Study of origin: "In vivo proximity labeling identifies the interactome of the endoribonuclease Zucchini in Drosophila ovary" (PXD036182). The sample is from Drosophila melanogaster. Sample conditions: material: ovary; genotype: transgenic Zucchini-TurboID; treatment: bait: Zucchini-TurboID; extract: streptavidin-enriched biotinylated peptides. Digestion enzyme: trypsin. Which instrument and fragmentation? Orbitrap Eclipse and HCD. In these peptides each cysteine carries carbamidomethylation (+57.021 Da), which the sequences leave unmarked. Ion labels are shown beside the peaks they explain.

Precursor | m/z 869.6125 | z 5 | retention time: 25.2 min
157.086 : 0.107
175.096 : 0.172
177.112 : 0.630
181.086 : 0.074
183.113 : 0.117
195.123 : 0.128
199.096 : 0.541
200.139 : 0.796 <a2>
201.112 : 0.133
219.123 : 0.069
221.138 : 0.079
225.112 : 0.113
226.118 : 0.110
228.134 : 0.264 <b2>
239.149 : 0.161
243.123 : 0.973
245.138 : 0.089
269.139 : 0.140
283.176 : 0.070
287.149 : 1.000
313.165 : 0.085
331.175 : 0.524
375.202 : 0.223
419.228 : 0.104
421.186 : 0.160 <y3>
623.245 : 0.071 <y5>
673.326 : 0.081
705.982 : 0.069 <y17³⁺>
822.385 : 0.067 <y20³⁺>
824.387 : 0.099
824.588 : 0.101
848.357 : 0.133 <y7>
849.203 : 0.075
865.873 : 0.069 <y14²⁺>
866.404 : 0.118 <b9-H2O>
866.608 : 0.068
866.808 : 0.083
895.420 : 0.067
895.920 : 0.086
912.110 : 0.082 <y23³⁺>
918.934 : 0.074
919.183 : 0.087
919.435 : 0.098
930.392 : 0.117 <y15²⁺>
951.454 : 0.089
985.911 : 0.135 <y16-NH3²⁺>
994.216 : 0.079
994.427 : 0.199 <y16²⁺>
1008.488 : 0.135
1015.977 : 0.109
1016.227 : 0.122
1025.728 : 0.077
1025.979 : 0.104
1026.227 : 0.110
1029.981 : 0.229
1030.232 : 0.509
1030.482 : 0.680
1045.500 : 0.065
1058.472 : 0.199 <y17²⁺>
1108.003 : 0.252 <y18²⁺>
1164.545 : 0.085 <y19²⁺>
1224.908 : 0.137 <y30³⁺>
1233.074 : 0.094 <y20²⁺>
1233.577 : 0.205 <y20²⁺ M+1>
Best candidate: NLGSGDKPDYFQCKAVVHIVKQENAFYRACPQSDCNK
Confidence: fairly high, 90%
Mods: only the fixed ones; Monoisotopic mass: 4343.0310 Da; Precursor error: -1.1 ppm; Source protein: Replication protein A 70 kDa DNA-binding subunit (RPA1, Q24492); Location: 435-471; Protein's organism: Drosophila melanogaster; Neutral mass: 4343.026 Da